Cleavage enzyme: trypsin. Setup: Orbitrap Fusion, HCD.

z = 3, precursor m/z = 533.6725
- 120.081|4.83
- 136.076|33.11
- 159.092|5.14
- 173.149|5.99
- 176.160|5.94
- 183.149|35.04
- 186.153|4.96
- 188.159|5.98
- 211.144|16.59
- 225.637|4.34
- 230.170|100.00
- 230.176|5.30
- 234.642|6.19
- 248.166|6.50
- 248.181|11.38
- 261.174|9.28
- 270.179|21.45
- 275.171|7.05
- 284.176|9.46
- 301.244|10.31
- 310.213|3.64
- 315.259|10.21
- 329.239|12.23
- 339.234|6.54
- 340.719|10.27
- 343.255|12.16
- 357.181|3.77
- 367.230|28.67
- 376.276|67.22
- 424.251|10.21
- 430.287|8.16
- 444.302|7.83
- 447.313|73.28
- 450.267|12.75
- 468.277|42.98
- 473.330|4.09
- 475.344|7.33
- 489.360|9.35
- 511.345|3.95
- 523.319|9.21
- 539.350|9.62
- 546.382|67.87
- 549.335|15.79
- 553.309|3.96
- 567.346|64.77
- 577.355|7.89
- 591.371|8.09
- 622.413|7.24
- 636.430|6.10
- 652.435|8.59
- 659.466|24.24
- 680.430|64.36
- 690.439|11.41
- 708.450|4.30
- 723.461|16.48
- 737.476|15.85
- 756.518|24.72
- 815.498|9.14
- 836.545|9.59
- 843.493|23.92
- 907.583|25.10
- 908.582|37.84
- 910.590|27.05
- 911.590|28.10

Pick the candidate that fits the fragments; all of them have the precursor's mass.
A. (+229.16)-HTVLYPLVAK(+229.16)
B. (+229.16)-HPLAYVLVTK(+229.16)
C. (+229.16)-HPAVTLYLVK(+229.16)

A - (+229.16)-HTVLYPLVAK(+229.16). Counting the matched b and y ions gives 13 for A, 3 for B and 3 for C.

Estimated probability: 0.99
Identified fragments: 376.28 y1+ | 447.31 y2+ | 546.38 y3+ | 659.47 y4+ | 756.52 y5+ | 367.23 b1+ | 468.28 b2+ | 234.64 b2++ | 567.35 b3+ | 284.18 b3++ | 680.43 b4+ | 340.72 b4++ | 843.49 b5+ | 430.29 y2-NH3+ | 450.27 b2-H2O+ | 225.64 b2-H2O++ | 549.34 b3-H2O+ | 275.17 b3-H2O++ | 339.23 a1+ | 539.35 a3+ | 652.44 a4+ | 815.50 a5+ | 183.15 int(PL-CO) | 211.14 int(PL) | 310.21 int(PLV) | 136.08 imm(Y) | 230.17 cleaved tag